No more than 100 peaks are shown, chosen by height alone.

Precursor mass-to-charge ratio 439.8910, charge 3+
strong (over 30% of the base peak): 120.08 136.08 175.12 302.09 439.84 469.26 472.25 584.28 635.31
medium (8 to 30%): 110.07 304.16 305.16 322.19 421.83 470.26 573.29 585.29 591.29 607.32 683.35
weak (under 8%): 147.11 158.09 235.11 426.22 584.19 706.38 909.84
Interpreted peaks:
584.28 y4
635.31 b5
120.08 b2-NH3²⁺
469.26 y3
136.08 imm Y
472.25 b4
175.12 y1
607.32 a5
305.16 y2-NH3
322.19 y2
585.29 y4 isotope
683.35 y5
470.26 y3 isotope
158.09 y1-NH3
Match: VRDTYVDFFR
Match confidence: 0.99
Modified residues: none | Formula: C61H88N16O17 | Theoretical neutral mass: 1316.6513 Da | Error: -0.1 ppm | Explained intensity: 68% | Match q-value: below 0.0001 | Residues the ladder does not order: V1-T4

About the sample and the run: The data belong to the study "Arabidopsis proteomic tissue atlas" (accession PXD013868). Source organism: Arabidopsis thaliana. Recorded for this sample: strain: Columbia-0; genotype: wild type. Enzyme: trypsin. Tandem mass spectra were obtained on Q Exactive HF by means of HCD fragmentation.